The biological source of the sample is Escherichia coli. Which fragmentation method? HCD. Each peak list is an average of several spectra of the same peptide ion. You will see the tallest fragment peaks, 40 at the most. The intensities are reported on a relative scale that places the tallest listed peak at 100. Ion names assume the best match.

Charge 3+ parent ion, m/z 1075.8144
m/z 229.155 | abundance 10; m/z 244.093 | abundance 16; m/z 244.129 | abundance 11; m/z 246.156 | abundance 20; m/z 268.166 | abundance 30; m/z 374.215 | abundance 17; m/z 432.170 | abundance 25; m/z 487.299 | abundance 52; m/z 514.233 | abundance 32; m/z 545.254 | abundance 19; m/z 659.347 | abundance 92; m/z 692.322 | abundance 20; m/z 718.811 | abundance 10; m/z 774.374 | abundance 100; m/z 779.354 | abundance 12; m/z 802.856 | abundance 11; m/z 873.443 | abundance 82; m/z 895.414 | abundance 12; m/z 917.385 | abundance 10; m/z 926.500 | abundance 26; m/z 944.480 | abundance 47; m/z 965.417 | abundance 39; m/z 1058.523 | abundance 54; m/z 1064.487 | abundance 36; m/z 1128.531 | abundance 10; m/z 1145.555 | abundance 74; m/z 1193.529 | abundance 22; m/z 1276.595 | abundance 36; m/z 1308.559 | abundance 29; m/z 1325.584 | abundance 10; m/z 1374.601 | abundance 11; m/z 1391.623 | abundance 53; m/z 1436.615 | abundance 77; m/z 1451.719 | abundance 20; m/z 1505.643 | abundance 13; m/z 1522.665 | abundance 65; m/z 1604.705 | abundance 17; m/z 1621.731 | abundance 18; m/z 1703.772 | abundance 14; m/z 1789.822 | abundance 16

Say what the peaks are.
y2 +AR at 246.16, y3 +Q at 374.22, y4 +L at 487.30, y6 +GD at 659.35, y7 +D at 774.37, y8 +V at 873.44, y9 +A at 944.48, y10 +N at 1058.52, y11 +S at 1145.56, y12 +M at 1276.60, y13 +D at 1391.62, y14 +M at 1522.67, y15 +V at 1621.73, y17 +PA at 1789.82, y17++ at 895.41, b3 +YMH at 432.17, b4 +L at 545.25, b5 +F at 692.32, b6 +S at 779.35, b8 +GE at 965.42, b9 +V at 1064.49, b10 +E at 1193.53, b11 +D at 1308.56, b12 +Q at 1436.62, b12++ at 718.81, b14 +PA at 1604.71, b14++ at 802.86, b15 +V at 1703.77, y11-NH3 at 1128.53, y13-NH3 at 1374.60, y14-NH3 at 1505.64, DQ internal at 244.09, PAV internal at 268.17, PAVMD internal at 514.23

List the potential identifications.
* YMHLFSGEVEDQPAVMDMSNAVDGDLQAR: 99%

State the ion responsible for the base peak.
The signal at m/z 774.374 corresponds to y7, namely the last 7 residues (DGDLQAR), charge 1+.

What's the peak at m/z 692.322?
What appears at m/z 692.322 is b5, namely the first 5 residues (YMHLF), charge 1+.

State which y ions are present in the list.
y2, y3, y4, y6, y7, y8, y9, y10, y11, y12, y13, y14, y15 and y17.